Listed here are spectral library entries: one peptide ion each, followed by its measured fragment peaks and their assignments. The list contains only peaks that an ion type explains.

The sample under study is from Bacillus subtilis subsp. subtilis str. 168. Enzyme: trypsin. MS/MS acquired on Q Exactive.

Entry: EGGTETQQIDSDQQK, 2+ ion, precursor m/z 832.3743
<pre>
129.103 17 <y1-H2O>
147.114 23 <y1>
159.077 6 <a2>
169.063 7 <b2-H2O>
213.089 14 <internal-TE-H2O>
230.116 11 <internal-TQ>
231.098 13 <internal-TE>
244.096 7 <b3>
258.146 19 <y2-NH3>
275.172 22 <y2>
327.132 56 <b4-H2O>
345.142 8 <b4>
358.173 11 <internal-TQQ>
385.220 14 <y3-H2O>
386.206 15 <y3-NH3>
403.233 11 <y3>
456.174 19 <b5-H2O>
518.260 11 <y4>
536.754 57 <y9-NH3++>
557.224 13 <b6-H2O>
605.295 52 <y5>
703.298 13 <b7>
720.321 100 <y6>
926.421 6 <b9-H2O>
943.433 8 <y8-H2O>
944.443 18 <b9>
961.461 45 <y8>
1072.511 26 <y9-NH3>
1089.517 17 <y9>
1190.567 59 <y10>
1319.610 12 <y11>
</pre>
How sure: 0.99

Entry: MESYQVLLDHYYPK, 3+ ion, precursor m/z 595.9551
<pre>
101.071 33 <immonium Q>
102.055 6 <immonium E>
104.053 97 <immonium M>
110.072 13 <immonium H>
129.102 22 <y1-H2O>
130.087 9 <y1-NH3>
136.076 68 <immonium Y>
147.113 24 <y1>
185.165 6 <internal-VL-CO>
199.071 7 <internal-ES-H2O>
200.139 12 <internal-QV-CO>
213.159 7 <internal-VL>
217.080 5 <internal-ES>
223.108 60 <internal-SY-CO>
226.155 15 <y2-H2O>
228.134 13 <internal-QV>
233.095 100 <a2>
244.166 81 <y2>
251.103 18 <internal-SY>
261.091 51 <b2>
292.129 32 <internal-YQ>
330.112 7 <b3-H2O>
348.122 9 <b3>
361.151 5 <internal-SYQ-H2O>
366.176 5 <internal-LDH>
379.161 40 <internal-SYQ>
407.230 23 <y3>
464.193 7 <internal-HYY>
478.229 9 <internal-SYQV>
529.240 7 <internal-LDHY>
570.294 7 <y4>
579.223 7 <internal-DHYY>
707.354 18 <y5>
822.376 23 <y6>
935.465 32 <y7>
1048.546 55 <y8>
1079.506 5 <b9>
1147.621 22 <y9>
1257.658 7 <y10-H2O>
1275.663 9 <y10>
</pre>
How sure: 0.99

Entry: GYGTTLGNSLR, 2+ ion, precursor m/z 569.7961
<pre>
112.087 3 <immonium R-NH3>
131.082 5 <internal-GT-CO>
136.076 70 <immonium Y>
141.066 2 <internal-GT-H2O>
157.109 1 <y1-H2O>
158.093 4 <y1-NH3>
159.077 8 <internal-GT>
159.098 1 <y1-NH3 13C>
175.120 28 <y1>
185.092 4 <internal-TT-H2O>
187.145 6 <internal-TL-CO>
193.097 100 <a2>
203.103 1 <internal-TT>
215.140 2 <internal-TL>
221.092 25 <b2>
259.102 3 <internal-GNS>
271.178 8 <y2-NH3>
278.114 15 <b3>
288.203 4 <y2>
361.152 7 <b4-H2O>
375.235 3 <y3>
379.166 1 <b4>
462.200 5 <b5-H2O>
489.279 7 <y4>
529.279 2 <y5-NH3>
546.299 85 <y5>
659.384 17 <y6>
760.431 13 <y7>
861.480 4 <y8>
900.495 2 <y9-H2O>
918.503 9 <y9>
</pre>
How sure: 0.99

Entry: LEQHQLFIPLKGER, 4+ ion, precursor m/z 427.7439
<pre>
101.071 10 <immonium Q>
102.056 7 <immonium E>
110.072 23 <immonium H>
120.081 39 <immonium F>
175.120 12 <y1>
215.139 17 <a2>
243.134 4 <b2>
361.183 19 <y3>
489.279 30 <y4>
602.363 13 <y5>
618.299 5 <b5-H2O>
636.315 14 <b5>
699.415 100 <y6>
</pre>
How sure: 0.99

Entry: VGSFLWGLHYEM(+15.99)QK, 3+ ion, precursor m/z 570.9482
<pre>
101.072 9 <immonium Q>
102.055 11 <immonium E>
110.072 50 <immonium H>
120.081 100 <immonium F>
129.102 64 <a2>
130.086 31 <y1-NH3>
136.076 53 <immonium Y>
147.113 29 <y1>
157.097 40 <b2>
159.092 30 <immonium W>
226.120 9 <b3-H2O>
274.119 40 <internal-GSF-H2O>
275.172 12 <y2>
292.129 17 <internal-GSF>
604.284 19 <y9++>
714.312 14 <y5>
851.373 13 <y6>
957.479 16 <y8-CH4SO>
1021.474 21 <y8>
1207.546 7 <y9>
</pre>
How sure: 0.99